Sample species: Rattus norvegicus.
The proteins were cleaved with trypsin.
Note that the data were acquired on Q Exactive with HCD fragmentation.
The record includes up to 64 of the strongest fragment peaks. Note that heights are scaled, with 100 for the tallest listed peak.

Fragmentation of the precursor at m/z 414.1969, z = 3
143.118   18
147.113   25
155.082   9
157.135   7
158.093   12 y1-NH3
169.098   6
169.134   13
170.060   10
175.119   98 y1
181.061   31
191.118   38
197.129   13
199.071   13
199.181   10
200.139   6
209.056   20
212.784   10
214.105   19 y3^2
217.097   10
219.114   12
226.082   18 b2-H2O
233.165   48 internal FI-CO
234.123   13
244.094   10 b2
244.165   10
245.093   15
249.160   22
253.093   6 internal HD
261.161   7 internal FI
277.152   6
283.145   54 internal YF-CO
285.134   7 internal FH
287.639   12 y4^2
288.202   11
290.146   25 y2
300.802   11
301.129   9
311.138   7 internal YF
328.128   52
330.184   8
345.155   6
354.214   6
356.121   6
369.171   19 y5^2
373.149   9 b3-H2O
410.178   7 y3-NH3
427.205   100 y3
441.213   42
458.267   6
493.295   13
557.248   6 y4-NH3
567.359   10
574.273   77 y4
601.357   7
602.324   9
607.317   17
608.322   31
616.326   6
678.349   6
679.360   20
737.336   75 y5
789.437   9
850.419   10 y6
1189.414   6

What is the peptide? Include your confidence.
ENFIYFHDR [99%]

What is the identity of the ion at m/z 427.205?
For m/z 427.205, the assignment is y3: the last 3 residues (HDR), charge 1+.

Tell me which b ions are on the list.
b2.

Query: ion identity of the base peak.
The ion y3 accounts for m/z 427.205: the last 3 residues (HDR), charge 1+.